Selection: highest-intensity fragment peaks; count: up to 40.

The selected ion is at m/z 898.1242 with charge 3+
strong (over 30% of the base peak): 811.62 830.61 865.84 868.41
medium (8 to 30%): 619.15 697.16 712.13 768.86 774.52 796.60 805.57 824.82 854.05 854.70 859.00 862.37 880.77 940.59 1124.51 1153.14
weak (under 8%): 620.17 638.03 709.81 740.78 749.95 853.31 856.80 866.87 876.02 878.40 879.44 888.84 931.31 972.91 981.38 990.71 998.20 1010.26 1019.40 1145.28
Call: [TMTpro]-TPGHPEFGHTAGVDATTGPLGQGIA (0.75)
Measured neutral mass: 2691.351 Da
Peak labels: b4 at 697.16 | b14(2+) at 854.70 | b16(2+) at 940.59 | b18(2+) at 1019.40 | b20(2+) at 1124.51 | b21(2+) at 1153.14 | b24(3+) at 868.41 | y17-18(2+) at 774.52 | y18(2+) or b22(3+) at 811.62

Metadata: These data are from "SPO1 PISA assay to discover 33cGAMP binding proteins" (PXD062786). Taxonomy: Bacillus phage SPO1. Sample conditions: material: phage-infected cell lysate; extract: soluble protein after heat treatment (PISA); multiplexed conditions: buffer control, 3′3′-cGAMP 200 µM, 3′3′-cGG 200 µM; heat gradient 48–58 °C. Digestion protease: trypsin. Tandem mass spectra were obtained on Orbitrap Eclipse by means of CID fragmentation. Low-resolution MS/MS; allow 0.5 m/z on fragment masses.